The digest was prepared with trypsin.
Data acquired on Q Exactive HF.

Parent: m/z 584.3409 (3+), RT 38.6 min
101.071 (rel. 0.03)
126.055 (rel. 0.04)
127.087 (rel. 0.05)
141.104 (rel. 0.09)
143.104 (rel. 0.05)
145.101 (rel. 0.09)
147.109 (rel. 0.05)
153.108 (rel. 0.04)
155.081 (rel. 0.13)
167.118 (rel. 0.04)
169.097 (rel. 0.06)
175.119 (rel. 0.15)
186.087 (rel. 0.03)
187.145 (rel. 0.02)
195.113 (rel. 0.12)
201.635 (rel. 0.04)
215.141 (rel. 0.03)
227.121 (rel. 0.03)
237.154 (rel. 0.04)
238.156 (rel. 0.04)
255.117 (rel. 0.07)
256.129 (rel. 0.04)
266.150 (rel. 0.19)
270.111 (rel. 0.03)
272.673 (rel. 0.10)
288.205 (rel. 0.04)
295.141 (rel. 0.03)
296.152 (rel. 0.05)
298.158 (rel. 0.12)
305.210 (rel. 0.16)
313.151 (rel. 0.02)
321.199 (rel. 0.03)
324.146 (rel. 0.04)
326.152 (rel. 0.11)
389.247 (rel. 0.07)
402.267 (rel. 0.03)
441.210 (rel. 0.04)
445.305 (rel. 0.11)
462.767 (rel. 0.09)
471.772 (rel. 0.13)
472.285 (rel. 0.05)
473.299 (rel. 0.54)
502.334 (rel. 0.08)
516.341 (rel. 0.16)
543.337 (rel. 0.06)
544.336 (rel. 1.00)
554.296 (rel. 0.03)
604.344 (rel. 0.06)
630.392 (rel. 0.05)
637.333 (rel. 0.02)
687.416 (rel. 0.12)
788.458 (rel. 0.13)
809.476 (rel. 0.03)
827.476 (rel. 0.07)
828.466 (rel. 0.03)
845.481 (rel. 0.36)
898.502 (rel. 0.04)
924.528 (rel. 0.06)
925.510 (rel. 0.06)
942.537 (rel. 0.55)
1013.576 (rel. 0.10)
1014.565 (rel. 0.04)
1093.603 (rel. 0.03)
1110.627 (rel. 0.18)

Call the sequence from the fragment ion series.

Precursor neutral mass is 1750.001 Da (m/z 584.3409, charge state 3+).

Start at 19.018 (water plus a proton) and follow the y series from the C-terminus:
y1 175.119: +156.101 = R
y2 288.205: +113.086 = L/I
y3 389.247: +101.042 = T
y4 502.334: +113.087 = L/I
y5 630.392: +128.058 = Q
y6 687.416: +57.024 = G
y7 788.458: +101.042 = T
y8 845.481: +57.023 = G
y9 942.537: +97.056 = P
y10 1013.576: +71.039 = A
y11 1110.627: +97.051 = P
Delta (MH+ - last y): 640.38 = an unresolved gap

b ions read from the N-terminal end; the starting point is a proton (1.007):
b1 402.267: +401.260 = P with the terminal +304.21
b2 473.299: +71.032 = A
b3 544.336: +71.037 = A
b 809.476: +265.140 = an unresolved gap

Between the cleavages of b 544.336 and y 1110.627, by the precursor mass: 97.05 = P

The peptide comes out as [+304.2054]-PAAPPAPGTGQLTLR, calculated mass 1750.004 Da. Caveat: nothing in these steps tells L from I.

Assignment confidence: 0.99
Peak labels:
101.071	immonium Q
127.087	int PG-CO
141.104	int AP-CO
155.081	int PG
167.118	int PP-CO
169.097	int AP
175.119	y1
186.087	int GQ
187.145	int LT-CO
195.113	int PP
215.141	int LT
256.129	int PGT
266.150	int APP
288.205	y2
313.151	int PGTG
389.247	y3
402.267	b1
441.210	int PGTGQ
445.305	a2
462.767	y9-H2O++
471.772	y9++
473.299	b2
502.334	y4
516.341	a3
544.336	b3
554.296	int PGTGQL
604.344	y12++
630.392	y5
687.416	y6
788.458	y7
809.476	b6
827.476	y8-H2O
828.466	y8-NH3
845.481	y8
924.528	y9-H2O
925.510	y9-NH3
942.537	y9
1013.576	y10
1093.603	y11-NH3
1110.627	y11